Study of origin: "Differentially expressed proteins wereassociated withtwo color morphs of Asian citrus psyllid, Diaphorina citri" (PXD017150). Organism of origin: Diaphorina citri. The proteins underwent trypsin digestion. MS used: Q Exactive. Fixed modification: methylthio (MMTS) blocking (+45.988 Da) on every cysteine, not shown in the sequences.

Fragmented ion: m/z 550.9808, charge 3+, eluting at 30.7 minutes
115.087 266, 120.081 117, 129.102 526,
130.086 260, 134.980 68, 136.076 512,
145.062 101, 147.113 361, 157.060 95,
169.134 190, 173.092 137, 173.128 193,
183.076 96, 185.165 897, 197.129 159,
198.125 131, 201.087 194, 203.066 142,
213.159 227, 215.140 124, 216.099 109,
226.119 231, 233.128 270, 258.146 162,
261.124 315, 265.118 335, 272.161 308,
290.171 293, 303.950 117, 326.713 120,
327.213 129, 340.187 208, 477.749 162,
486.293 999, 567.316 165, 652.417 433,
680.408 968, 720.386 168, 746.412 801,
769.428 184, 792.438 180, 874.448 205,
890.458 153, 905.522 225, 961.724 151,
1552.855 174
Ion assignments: y(1) 147.113; y(2) 290.171; y(4) 486.293; y(6) 746.412; y(13) 2+ 769.428; b(2) 213.159; b(6) 680.408; b(8) 905.522; y(1)-H2O 129.102; y(1)-NH3 130.086; y(2)-H2O 272.161; y(8)-NH3 2+ 477.749; a(2) 185.165; a(6) 652.417; int(PV-CO) 169.134; int(PV) 197.129; int(PQ-CO) 198.125; int(PQ) 226.119; int(PY-CO) 233.128; int(PY) 261.124; int(PVE[+14.0157]) 340.187; Y immonium 136.076
Possible identities: {"IVDRPVPQPYPVE[+14.0157]K": "highly likely"}
Formula: C77H123N19O21
Calculated mass: 1649.9141 Da